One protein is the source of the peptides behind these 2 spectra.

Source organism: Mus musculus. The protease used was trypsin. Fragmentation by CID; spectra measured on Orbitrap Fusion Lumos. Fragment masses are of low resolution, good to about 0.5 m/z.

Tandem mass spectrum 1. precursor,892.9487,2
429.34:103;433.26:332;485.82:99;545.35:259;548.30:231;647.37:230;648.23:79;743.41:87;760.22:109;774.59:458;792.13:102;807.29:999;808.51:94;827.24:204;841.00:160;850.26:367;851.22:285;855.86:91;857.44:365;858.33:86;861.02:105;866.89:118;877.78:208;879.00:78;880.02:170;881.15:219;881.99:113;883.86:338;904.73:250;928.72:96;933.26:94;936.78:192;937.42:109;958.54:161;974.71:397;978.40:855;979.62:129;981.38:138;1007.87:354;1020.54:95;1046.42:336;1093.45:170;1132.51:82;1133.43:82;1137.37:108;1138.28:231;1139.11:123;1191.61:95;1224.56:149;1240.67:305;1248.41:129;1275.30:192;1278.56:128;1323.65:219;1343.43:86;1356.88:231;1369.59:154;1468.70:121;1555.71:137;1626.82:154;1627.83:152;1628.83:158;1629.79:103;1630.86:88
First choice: (+229.16)-SVEFDWC(+57.02)AVSSIR
P(correct): 0.99
What each peak is: b(3) = 545.35, b(5) = 807.29, p-H2O^2 = 883.86, y(8) = 978.40, y(9) = 1093.45, b(8) = 1224.56, y(10) = 1240.67, b(9) = 1323.65, y(11) = 1369.59, y(12) = 1468.70

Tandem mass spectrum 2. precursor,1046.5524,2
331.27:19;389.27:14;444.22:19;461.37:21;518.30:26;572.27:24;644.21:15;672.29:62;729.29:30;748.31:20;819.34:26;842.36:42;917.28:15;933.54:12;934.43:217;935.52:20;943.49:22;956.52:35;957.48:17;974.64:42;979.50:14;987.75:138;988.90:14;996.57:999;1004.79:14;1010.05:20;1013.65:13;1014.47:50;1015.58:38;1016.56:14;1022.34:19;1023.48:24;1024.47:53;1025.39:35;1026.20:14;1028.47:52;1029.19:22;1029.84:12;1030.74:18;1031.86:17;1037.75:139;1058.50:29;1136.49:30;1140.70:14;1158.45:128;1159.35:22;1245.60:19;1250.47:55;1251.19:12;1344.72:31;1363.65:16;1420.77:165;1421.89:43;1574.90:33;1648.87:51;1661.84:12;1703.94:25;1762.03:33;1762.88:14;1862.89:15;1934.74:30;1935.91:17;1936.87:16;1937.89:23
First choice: (+229.16)-TLK(+100.02)GLNSDSVTEETLR
P(correct): 0.90
What each peak is: y(4) = 518.30, b(3) = 672.29, b(4) = 729.29, y(6) = 748.31, b(5) = 842.36, y(8) = 934.43, y(8) iso1 = 935.52, b(6) = 956.52, b(6) iso1 = 957.48, p-H2O^2 = 1037.75, y(10) = 1136.49, b(8) = 1158.45, b(8) iso1 = 1159.35, b(9) = 1245.60, y(11) = 1250.47, b(10) = 1344.72, y(13) = 1420.77, y(13) iso1 = 1421.89, b(12) = 1574.90, y(14) = 1648.87, b(13) = 1703.94, y(15) = 1762.03, y(15) iso1 = 1762.88

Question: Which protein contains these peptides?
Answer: Carbamoyl-phosphate synthase [ammonia], mitochondrial (Cps1, Q8C196).

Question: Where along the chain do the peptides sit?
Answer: TLKGLNSDSVTEETLR (890-905), SVEFDWCAVSSIR (989-1001).

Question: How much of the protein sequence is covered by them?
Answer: They cover 29 of 1500 residues (2%).